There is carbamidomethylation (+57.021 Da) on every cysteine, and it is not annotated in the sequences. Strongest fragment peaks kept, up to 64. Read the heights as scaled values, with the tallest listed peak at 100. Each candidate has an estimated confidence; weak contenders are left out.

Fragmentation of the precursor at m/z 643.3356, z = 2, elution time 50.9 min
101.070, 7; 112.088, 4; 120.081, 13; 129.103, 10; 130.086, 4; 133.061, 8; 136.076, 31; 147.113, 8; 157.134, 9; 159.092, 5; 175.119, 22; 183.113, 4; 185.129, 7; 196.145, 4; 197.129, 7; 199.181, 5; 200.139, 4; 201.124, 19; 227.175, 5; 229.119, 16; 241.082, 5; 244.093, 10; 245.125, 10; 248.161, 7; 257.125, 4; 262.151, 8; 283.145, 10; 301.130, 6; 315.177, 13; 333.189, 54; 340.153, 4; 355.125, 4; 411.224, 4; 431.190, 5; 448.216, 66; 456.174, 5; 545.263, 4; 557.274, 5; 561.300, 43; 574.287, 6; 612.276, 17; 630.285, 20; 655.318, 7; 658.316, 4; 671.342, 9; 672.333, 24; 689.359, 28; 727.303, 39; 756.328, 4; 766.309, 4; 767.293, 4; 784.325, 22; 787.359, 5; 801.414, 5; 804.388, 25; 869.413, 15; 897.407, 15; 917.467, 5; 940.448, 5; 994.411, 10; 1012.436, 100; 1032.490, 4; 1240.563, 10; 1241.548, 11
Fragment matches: 129.10 (y1-H2O), 130.09 (y1-NH3), 136.08 (Imm-Y), 147.11 (y1), 157.13 (a2), 159.09 (Imm-W), 185.13 (b2), 248.16 (y2), 411.22 (y3), 574.29 (y4), 801.41 (y6)
Suggested sequence: LANWNIYYTK, 0.90
Chemical formula: C62H88N14O16
Calculated monoisotopic mass: 1284.6503 Da
Error: +5.0 ppm
Backbone bonds with an ion: 6 of 9
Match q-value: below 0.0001
Source protein: TDP-4-keto-6-deoxy-D-glucose transaminase (HMPREF9195_00279, A0AA87NRI5)
Residues: 257-266
Neutral mass: 1284.657 Da

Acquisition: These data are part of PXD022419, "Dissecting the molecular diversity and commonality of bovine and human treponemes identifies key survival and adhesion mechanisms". The peptides come from proteins digested with trypsin. What were the spectra measured on? Q Exactive.